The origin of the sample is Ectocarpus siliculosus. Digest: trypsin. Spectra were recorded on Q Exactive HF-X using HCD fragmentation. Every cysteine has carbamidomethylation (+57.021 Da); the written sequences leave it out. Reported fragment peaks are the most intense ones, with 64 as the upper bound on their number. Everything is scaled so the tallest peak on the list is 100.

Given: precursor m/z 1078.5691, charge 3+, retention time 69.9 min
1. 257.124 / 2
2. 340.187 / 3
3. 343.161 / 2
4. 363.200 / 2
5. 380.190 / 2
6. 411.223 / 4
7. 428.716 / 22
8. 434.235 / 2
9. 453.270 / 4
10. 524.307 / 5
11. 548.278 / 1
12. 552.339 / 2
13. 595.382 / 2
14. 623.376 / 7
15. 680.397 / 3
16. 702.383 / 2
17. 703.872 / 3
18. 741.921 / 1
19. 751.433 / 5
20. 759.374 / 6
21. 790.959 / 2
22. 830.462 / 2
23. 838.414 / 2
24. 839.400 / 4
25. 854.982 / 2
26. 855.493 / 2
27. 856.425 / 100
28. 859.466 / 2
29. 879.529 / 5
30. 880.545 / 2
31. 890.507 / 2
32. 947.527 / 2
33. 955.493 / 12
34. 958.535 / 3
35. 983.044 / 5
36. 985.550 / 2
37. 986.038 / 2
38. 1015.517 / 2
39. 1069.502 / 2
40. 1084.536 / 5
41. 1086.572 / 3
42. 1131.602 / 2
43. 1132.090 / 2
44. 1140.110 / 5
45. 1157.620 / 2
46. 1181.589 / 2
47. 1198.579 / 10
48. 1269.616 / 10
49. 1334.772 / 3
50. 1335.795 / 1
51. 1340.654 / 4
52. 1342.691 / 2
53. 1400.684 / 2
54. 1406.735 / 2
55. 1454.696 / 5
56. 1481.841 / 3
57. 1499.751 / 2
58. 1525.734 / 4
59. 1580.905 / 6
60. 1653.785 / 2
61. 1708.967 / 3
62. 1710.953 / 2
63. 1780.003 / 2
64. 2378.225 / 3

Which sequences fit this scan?
1. APLELVGAKPGSTLFVQANAANEVPPNNASTR (very strong)

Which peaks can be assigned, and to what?
856.425: y8, 428.716: y8²⁺, 955.493: y9, 1198.579: y11, 1269.616: y12, 623.376: b6, 759.374: y7, 1580.905: b16, 983.044: b20²⁺, 1140.110: b23²⁺, 1084.536: y10, 751.433: b8, 524.307: b5, 1454.696: y14, 879.529: b9, 839.400: y8-NH3, 1340.654: y13, 453.270: int. PLEL, 1525.734: y15, 411.223: b4, 1481.841: b15, 340.187: int. PLE, 1708.967: b17, 1334.772: b14, 680.397: b7, 363.200: y3, 1780.003: b18, 1653.785: y16, 947.527: b19²⁺, 595.382: a6, 552.339: int. PLELV, 434.235: y4, 790.959: b16²⁺, 380.190: y7²⁺, 838.414: y8-H2O, 890.507: b18²⁺, 854.982: b17²⁺, 343.161: int. NEV, 257.124: int. ANA, 548.278: y5